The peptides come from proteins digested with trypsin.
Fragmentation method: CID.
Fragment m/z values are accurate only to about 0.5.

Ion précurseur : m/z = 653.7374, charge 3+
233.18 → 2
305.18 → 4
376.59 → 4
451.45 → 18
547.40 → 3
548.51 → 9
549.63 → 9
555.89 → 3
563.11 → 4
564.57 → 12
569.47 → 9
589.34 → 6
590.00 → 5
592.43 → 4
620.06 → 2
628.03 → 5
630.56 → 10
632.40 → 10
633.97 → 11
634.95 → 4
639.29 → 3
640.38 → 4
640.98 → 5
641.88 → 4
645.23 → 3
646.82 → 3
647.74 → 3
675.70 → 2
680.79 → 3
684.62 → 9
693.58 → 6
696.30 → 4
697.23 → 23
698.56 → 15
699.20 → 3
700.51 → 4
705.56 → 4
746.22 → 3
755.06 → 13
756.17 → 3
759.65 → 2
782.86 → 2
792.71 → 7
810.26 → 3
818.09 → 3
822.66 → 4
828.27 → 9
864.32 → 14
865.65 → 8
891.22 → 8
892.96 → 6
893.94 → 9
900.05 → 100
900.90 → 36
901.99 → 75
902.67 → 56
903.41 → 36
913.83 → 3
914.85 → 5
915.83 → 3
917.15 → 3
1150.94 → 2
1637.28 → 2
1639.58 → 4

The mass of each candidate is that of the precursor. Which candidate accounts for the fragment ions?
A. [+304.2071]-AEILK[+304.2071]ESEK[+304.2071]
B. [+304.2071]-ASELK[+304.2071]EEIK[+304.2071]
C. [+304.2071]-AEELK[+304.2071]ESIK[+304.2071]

[+304.2071]-ASELK[+304.2071]EEIK[+304.2071], labeled B. b and y ions matched in the spectrum: 5 for A, 14 for B and 8 for C.

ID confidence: 99%
Annotated peaks: y1 = 451.45 | y2-NH3 = 547.40 | y2 = 564.57 | b5 2+ = 569.47 | b3 = 592.43 | y5 2+ = 628.03 | b6 2+ = 633.97 | y6 2+ = 684.62 | y3 = 693.58 | b7 2+ = 698.56 | b4 = 705.56 | b8 2+ = 755.06 | y8 2+ = 792.71 | y4 = 822.66